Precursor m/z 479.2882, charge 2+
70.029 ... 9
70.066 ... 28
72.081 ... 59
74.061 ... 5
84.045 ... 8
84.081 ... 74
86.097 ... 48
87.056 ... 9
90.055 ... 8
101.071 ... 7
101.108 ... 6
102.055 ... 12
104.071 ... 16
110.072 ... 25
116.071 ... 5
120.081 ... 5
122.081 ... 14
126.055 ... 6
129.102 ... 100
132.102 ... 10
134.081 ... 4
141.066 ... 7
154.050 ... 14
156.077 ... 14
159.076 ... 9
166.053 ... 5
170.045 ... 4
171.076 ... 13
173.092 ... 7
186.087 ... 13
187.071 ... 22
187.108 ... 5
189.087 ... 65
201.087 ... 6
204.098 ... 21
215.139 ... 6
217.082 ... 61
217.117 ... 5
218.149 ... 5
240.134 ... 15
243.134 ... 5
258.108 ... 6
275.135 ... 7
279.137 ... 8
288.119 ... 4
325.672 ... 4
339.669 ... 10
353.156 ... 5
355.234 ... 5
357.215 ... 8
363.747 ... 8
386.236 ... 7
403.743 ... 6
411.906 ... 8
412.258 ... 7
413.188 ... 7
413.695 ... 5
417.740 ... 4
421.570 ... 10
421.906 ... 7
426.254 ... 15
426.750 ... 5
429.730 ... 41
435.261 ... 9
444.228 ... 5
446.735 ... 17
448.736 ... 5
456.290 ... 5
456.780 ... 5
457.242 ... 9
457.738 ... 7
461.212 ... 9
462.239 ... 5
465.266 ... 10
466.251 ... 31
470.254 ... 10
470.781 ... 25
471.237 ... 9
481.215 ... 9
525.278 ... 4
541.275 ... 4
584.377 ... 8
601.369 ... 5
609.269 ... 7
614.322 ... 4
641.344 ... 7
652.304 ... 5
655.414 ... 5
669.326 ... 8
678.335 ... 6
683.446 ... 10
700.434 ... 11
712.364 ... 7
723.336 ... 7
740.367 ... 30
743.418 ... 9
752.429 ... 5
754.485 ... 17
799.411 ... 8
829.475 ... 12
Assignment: KEVKVVANA - firm
Molecular formula: C42H76N12O13 | Precursor mass error: -3.8 ppm | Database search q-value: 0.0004 | Protein match: Regulation of nuclear pre-mRNA domain-containing protein 2 (RPRD2, Q5VT52) | Position in protein: 283-291 | Residues whose order the peaks leave open: K4-V5
Annotation:
72.081	immonium V
84.045	immonium E-H2O
84.081	immonium K-NH3
87.056	immonium N
90.055	y1
101.108	a1
102.055	immonium E
186.087	y2-H2O
187.071	y2-NH3
204.098	y2
240.134	b2-H2O
258.108	y3-NH3
275.135	y3
357.215	b3
426.254	b8-NH3^2
470.781	prec-NH3^2
584.377	b5
601.369	y6
683.446	b6
700.434	y7
754.485	b7
829.475	y8

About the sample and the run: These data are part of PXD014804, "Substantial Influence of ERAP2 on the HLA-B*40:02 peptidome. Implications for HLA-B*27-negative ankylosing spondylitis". The sample under study is from Homo sapiens. The spectra come from peptides that were not subjected to protease digestion. Spectra were acquired by HCD fragmentation; the instrument was Q Exactive.